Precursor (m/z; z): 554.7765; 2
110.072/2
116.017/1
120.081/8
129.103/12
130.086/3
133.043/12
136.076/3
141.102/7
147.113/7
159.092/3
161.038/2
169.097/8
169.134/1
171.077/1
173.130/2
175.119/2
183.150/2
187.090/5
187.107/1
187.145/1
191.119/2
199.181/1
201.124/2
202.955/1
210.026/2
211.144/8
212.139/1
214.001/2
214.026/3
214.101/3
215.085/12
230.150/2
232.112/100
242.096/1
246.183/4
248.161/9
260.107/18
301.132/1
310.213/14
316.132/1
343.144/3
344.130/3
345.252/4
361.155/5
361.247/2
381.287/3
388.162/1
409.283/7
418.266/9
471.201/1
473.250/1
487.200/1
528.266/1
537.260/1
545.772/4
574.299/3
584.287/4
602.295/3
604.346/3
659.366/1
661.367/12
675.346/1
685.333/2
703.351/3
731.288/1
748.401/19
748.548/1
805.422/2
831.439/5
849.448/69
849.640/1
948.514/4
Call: C(+57.02)VTSGWGLTK (99%)
Modified residues: carbamidomethylation on C1
Chemical formula: C48H77N13O15S
Theoretical neutral mass: 1107.5383 Da
Error: +0.2 ppm
Explained intensity: 68%
Bond coverage: 9 of 9
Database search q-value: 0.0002
Protein: chymotrypsin (ctrb.2, Q1JPZ1)
Protein positions: 154-163
Protein's organism: Danio rerio
Precursor neutral mass: 1107.538 Da
Residues the ladder does not order: none
Explained peaks: a2 (232.112); y8 (849.448); y7 (748.401); b2 (260.107); a1 (133.043); y6 (661.367); y1-H2O (129.103); y2 (248.161); y4 (418.266); y1 (147.113); b3 (361.155); y8-H2O (831.439); y9 (948.514); prec-H2O(2+) (545.772); y5 (604.346); y1-NH3 (130.086); b3-H2O (343.144); W immonium (159.092); y3 (361.247); int(VT) (201.124); int(VT-CO) (173.130); y2-H2O (230.150); int(GWG) (301.132); b2-H2O (242.096); int(SGWG) (388.162); b5-H2O (487.200)

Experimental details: Sample species: Danio rerio. Experimental condition: material: gastrointestinal tract. enzyme=trypsin. How were the spectra acquired? On Q Exactive HF, using HCD.